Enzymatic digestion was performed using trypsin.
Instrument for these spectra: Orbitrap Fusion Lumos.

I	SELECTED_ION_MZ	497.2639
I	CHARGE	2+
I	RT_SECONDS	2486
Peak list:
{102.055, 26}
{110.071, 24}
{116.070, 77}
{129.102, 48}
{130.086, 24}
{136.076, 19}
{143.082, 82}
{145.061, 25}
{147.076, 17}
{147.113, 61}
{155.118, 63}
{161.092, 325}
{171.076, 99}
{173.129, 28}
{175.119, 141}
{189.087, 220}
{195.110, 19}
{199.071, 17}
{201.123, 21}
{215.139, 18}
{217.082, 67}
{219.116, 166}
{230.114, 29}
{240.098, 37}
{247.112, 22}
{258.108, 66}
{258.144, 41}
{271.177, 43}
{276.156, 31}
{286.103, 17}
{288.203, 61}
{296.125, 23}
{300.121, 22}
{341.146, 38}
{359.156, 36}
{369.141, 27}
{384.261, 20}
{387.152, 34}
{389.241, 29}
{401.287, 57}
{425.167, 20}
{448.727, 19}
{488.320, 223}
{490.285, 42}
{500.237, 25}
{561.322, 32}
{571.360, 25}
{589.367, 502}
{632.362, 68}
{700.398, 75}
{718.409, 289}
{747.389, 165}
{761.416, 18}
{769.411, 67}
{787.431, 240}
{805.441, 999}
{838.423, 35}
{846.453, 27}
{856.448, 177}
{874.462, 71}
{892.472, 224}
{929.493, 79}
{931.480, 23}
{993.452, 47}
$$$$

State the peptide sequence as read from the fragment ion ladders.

With a charge of 2+, the precursor at m/z 497.2639 amounts to 992.513 Da as a neutral molecule.

Starting from water plus a proton (19.018), the y series reads from the C-terminus:
y1 175.119: +156.101 = R
y2 288.203: +113.084 = L/I
y3 401.287: +113.084 = L/I
y4 488.320: +87.033 = S
y5 589.367: +101.047 = T
y6 718.409: +129.042 = E
y7 805.441: +87.032 = S
y8 892.472: +87.031 = S
Whole peptide (MH+) minus the last y ion: 101.05 = T

The peptide that matches is TSSETSLIR, with a calculated mass of 992.514 Da. Caveat: nothing in these steps tells L from I.

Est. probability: 0.99
Peak annotations: 175.119 -> y1 +R; 288.203 -> y2 +I; 401.287 -> y3 +L; 488.320 -> y4 +S; 589.367 -> y5 +T; 718.409 -> y6 +E; 805.441 -> y7 +S; 892.472 -> y8 +S; 189.087 -> b2 +TS; 271.177 -> y2-NH3; 384.261 -> y3-NH3; 571.360 -> y5-H2O; 700.398 -> y6-H2O; 787.431 -> y7-H2O; 874.462 -> y8-H2O; 171.076 -> b2-H2O; 258.108 -> b3-H2O; 387.152 -> b4-H2O; 161.092 -> a2; 173.129 -> internal-SL-CO; 199.071 -> internal-SE-H2O; 201.123 -> internal-SL; 217.082 -> internal-SE; 102.055 -> immonium E